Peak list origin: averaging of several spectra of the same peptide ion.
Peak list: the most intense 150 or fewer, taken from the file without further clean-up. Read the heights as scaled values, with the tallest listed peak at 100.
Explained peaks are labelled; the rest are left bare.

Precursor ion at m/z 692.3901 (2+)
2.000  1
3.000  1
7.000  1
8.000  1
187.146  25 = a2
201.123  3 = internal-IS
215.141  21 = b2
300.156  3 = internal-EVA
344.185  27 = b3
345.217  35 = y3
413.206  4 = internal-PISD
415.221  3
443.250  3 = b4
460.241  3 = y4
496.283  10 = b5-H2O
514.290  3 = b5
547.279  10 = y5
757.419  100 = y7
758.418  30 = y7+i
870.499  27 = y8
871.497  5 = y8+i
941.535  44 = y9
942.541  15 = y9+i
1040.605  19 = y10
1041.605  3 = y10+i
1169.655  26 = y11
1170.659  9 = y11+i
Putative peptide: TLEVALPISDPTK
Match confidence: 99%
PTMs: none
Theoretical neutral mass: 1382.7657 Da

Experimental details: Taxonomy: Zea mays. Fragmentation mode: CID.